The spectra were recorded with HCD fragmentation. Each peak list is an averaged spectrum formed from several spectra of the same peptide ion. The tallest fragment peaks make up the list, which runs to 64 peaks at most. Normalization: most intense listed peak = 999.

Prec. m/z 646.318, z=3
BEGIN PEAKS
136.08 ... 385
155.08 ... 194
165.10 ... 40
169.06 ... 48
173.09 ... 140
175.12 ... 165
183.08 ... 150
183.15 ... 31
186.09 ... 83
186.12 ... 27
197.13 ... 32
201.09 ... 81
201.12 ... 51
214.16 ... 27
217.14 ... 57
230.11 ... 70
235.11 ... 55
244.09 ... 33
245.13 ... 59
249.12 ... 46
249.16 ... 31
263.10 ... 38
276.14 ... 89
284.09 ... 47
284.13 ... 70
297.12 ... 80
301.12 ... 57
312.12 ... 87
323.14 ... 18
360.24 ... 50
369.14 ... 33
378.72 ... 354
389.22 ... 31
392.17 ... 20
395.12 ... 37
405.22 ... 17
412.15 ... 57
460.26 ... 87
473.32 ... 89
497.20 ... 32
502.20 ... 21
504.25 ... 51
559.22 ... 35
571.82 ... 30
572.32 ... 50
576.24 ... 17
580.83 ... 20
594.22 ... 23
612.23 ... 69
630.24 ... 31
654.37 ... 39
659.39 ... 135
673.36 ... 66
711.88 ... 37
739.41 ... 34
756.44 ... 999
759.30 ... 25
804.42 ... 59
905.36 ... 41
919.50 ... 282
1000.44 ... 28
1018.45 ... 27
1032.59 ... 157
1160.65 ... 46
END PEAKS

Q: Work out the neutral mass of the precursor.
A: 1935.932 Da = 3 × (m/z − 1.00728).

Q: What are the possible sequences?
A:
1) EAEGQDFQLYPGELGKR | confident

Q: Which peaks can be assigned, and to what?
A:
y1 175.12
y3 360.24
y4 473.32
y6 659.39
y7 756.44
y7^2 378.72
y8 919.50
y8^2 460.26
y9 1032.59
y10 1160.65
y10^2 580.83
y12^2 711.88
y14^2 804.42
b2 201.09
b6 630.24
b8 905.36
b9 1018.45
y7-NH3 739.41
y10-H2O^2 571.82
y10-NH3^2 572.32
b2-H2O 183.08
b3-H2O 312.12
b4-H2O 369.14
b5-H2O 497.20
b6-H2O 612.23
b7-H2O 759.30
b9-H2O 1000.44
a2 173.09
internal PG 155.08
internal GQ 186.09
internal GK 186.12
internal DF-CO 235.11
internal QD 244.09
internal DF 263.10
internal FQ 276.14
internal PGE 284.13
internal GQD 301.12
internal FQL 389.22
internal QLY 405.22
internal DFQL 504.25
imm Y 136.08

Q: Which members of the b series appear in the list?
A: b2, b6, b8 and b9.

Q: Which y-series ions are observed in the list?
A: y1, y3, y4, y6, y7, y8, y9, y10, y12 and y14.

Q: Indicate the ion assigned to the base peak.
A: That's y7 at m/z 756.44, in other words the last 7 residues (PGELGKR), charge 1+.